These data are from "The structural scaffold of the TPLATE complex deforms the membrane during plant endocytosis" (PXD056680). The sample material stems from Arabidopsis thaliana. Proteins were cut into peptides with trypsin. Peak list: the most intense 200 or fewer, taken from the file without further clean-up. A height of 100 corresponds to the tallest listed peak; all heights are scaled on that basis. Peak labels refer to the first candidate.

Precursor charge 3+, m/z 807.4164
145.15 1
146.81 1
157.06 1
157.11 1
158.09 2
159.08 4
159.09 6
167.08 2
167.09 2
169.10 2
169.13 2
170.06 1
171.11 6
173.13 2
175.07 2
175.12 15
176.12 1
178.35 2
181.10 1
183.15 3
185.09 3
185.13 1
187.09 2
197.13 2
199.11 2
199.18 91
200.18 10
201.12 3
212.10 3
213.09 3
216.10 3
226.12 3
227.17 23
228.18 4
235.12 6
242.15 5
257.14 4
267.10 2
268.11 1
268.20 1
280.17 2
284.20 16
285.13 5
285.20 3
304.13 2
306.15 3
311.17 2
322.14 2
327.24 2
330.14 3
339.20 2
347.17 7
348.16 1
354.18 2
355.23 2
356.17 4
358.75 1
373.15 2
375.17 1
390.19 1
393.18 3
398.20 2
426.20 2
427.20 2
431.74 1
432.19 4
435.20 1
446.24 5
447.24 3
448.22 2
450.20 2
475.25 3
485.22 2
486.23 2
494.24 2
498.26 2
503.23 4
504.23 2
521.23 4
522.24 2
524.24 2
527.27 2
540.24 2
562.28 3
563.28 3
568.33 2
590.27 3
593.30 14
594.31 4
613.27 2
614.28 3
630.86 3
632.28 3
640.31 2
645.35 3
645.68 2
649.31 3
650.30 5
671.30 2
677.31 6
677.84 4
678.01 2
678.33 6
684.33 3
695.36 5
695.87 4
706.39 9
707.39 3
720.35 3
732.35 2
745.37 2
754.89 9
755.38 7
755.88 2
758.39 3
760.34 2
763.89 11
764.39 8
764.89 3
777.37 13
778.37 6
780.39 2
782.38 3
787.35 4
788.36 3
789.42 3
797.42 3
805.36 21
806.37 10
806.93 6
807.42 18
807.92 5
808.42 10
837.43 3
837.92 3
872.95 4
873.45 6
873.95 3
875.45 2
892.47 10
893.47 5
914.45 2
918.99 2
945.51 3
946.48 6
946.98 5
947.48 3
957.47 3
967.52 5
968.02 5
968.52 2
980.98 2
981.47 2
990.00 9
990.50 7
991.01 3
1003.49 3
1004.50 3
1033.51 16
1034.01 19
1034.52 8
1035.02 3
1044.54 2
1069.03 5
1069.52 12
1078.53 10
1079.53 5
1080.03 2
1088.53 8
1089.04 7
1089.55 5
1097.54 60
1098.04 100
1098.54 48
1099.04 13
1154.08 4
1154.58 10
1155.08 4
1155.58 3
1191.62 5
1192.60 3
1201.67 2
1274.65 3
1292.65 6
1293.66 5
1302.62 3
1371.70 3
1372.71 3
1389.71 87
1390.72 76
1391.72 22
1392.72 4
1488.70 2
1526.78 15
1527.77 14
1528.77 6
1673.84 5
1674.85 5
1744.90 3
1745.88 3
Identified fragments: 157.06 is internal-SS-H2O; 157.11 is y1-H2O; 158.09 is y1-NH3; 159.08 is internal-AS; 159.09 is imm(W); 171.11 is internal-IG; 175.07 is internal-SS; 175.12 is y1; 176.12 is y1 13C; 181.10 is internal-PT-H2O; 199.11 is internal-PT; 199.18 is a2; 200.18 is a2 13C; 216.10 is internal-GAS; 227.17 is b2; 228.18 is b2 13C; 235.12 is internal-HP; 242.15 is internal-IGA; 284.20 is b3; 285.20 is b3 13C; 304.13 is internal-SSF-H2O; 306.15 is internal-SFA; 322.14 is internal-SSF; 327.24 is a4; 330.14 is y3-NH3; 347.17 is y3; 355.23 is b4; 373.15 is internal-E[Carbamidomethyl]W; 393.18 is internal-ASSF; 446.24 is y4; 447.24 is internal-WIF; 498.26 is internal-PTLE[Carbamidomethyl]; 593.30 is y5; 594.31 is y5 13C; 695.36 is y11²⁺; 706.39 is y6; 707.39 is y6 13C; 754.89 is y12-H2O²⁺; 755.38 is y12-NH3²⁺; 755.88 is y12-NH3²⁺ 13C; 763.89 is y12²⁺; 764.39 is y12²⁺ 13C; 764.89 is y12²⁺ 13C2; 797.42 is internal-PTLE[Carbamidomethyl]WI; 807.42 is precursor³⁺; 837.43 is y13²⁺; 837.92 is y13²⁺ 13C; 872.95 is y14²⁺; 873.45 is y14²⁺ 13C; 873.95 is y14²⁺ 13C2; 875.45 is y7-NH3; 892.47 is y7; 893.47 is y7 13C; 946.48 is y15²⁺; 946.98 is y15²⁺ 13C; 947.48 is y15²⁺ 13C2; 990.00 is y16²⁺; 990.50 is y16²⁺ 13C; 1033.51 is y17²⁺; 1034.01 is y17²⁺ 13C; 1034.52 is y17²⁺ 13C2; 1035.02 is y17²⁺ 13C3; 1069.03 is y18²⁺; 1078.53 is y8; 1079.53 is y8 13C; 1088.53 is y19-H2O²⁺; 1089.04 is y19-H2O²⁺ 13C; 1089.55 is y19-H2O²⁺ 13C2; 1097.54 is y19²⁺; 1098.04 is y19²⁺ 13C; 1098.54 is y19²⁺ 13C2; 1099.04 is y19²⁺ 13C3; 1154.08 is y20²⁺; 1154.58 is y20²⁺ 13C; 1155.08 is y20²⁺ 13C2; 1155.58 is y20²⁺ 13C3; 1191.62 is y9; 1274.65 is y10-H2O; 1292.65 is y10; 1293.66 is y10 13C; 1371.70 is y11-H2O; 1372.71 is y11-H2O 13C; 1389.71 is y11; 1390.72 is y11 13C; 1391.72 is y11 13C2; 1392.72 is y11 13C3; 1526.78 is y12; 1527.77 is y12 13C; 1528.77 is y12 13C2; 1673.84 is y13; 1674.85 is y13 13C; 1744.90 is y14
Peptide: LIGASSFAFHPTLE[Carbamidomethyl]WIFVGDR
Chance of being right: 75%
Runners-up: none
Observed mass: 2419.227 Da